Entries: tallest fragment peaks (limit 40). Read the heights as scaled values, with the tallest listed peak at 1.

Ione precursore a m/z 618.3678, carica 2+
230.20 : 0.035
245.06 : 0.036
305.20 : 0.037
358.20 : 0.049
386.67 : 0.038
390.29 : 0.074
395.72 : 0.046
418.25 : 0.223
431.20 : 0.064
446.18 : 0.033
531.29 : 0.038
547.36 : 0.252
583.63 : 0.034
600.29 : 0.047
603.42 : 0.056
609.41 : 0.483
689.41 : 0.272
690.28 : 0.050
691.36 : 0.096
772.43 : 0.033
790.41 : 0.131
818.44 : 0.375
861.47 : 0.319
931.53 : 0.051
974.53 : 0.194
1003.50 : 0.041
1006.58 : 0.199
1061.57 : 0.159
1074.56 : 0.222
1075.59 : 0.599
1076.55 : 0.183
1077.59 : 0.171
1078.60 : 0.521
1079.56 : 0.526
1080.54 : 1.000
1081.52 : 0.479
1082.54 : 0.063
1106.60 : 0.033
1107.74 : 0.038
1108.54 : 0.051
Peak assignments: y4 446.18, y7 689.41, y8 818.44, b1 418.25, b2 547.36, b4 691.36, b5 790.41, b6 861.47, b7 974.53, b8 1061.57, y2-NH3 245.06, y3-NH3 358.20, b5-H2O 772.43, a1 390.29, p-H2O++ 609.41, y7 iso1 690.28
ID: [TMTpro]-LEGSVALSR [very strong]
Error: +0.4 ppm
Matched intensity: 38%
Bonds covered: 7 of 8
Neutral mass: 1234.721 Da

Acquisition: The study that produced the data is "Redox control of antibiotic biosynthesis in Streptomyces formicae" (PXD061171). Sample organism: Streptomyces formicae. Conditions of this sample: material: whole-cell biomass; medium: SFM agar; time: 5 days growth. The digestion used trypsin. Spectra from Orbitrap Eclipse, fragmentation method CID. Fragment masses are of low resolution, good to about 0.5 m/z.